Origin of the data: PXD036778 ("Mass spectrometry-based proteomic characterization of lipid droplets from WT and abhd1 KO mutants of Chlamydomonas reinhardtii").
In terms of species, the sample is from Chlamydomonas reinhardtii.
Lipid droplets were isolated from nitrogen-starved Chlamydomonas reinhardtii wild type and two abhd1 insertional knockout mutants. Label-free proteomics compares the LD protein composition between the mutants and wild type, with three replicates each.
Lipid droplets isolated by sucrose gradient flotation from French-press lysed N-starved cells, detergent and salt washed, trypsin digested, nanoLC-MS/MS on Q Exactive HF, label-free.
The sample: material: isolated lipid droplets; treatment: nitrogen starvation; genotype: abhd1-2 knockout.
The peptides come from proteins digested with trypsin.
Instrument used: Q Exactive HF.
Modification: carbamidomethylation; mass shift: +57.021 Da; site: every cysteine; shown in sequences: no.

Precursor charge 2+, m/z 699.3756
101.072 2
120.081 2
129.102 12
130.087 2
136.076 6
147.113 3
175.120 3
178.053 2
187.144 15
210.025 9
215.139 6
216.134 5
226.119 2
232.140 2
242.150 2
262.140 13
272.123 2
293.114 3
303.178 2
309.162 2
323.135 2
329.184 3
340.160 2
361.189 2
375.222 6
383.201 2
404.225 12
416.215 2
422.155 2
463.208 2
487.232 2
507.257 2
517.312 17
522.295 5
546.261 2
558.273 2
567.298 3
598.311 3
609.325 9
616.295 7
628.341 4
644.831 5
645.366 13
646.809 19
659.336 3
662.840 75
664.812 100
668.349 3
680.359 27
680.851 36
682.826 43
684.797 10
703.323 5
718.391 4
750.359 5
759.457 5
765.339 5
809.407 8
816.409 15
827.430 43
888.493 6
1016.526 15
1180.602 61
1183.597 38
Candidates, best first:
1. TLNNKFASFIDK, probability 99%
PTMs: none
Molecular formula: C64H100N16O19
Bond coverage: 9 of 11
What each peak is:
- 147.113: y1 +K
- 262.140: y2 +D
- 375.222: y3 +I
- 522.295: y4 +F
- 609.325: y5 +S
- 680.359: y6 +A
- 827.430: y7 +F
- 1183.597: y10 +NNK
- 215.139: b2 +TL
- 329.184: b3 +N
- 718.391: b6 +NKF
- 129.102: y1-H2O
- 130.087: y1-NH3
- 809.407: y7-H2O
- 187.144: a2
- 120.081: Imm-F